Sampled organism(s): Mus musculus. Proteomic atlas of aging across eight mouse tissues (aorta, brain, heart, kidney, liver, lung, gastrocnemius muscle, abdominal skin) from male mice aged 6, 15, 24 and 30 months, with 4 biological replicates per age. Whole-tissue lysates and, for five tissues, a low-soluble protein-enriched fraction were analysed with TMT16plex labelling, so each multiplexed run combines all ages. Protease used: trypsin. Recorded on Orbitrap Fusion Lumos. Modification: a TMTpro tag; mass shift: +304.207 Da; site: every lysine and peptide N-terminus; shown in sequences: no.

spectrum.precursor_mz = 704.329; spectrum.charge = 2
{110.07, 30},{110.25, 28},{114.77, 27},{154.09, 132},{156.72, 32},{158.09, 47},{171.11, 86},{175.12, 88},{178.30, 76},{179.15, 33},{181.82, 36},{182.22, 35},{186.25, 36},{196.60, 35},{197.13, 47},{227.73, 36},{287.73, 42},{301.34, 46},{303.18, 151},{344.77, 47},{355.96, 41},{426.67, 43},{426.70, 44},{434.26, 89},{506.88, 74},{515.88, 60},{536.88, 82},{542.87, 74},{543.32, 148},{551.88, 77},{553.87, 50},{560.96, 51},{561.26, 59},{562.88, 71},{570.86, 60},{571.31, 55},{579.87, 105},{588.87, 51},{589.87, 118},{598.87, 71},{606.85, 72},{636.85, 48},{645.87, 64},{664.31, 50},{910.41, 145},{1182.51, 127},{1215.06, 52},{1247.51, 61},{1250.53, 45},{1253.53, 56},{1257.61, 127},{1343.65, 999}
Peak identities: [(175.12, "y1 +R"), (303.18, "y2 +Q"), (561.26, "y4 +EE"), (434.26, "b1 +E"), (571.31, "b2 +H"), (158.09, "y1-17"), (543.32, "a2"), (110.07, "immonium H")]
Match: EHM[Oxidation]EEEQR
Confidence in the match: 98%
Also possible: none in contention
Intensity explained: 15% | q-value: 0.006 | Protein: N-acetylglucosamine-1-phosphotransferase subunits alpha/beta (Gnptab, Q69ZN6) | Protein positions: 98-105 | Precursor neutral mass: 1406.643 Da | Residues the ladder does not order: M3-E4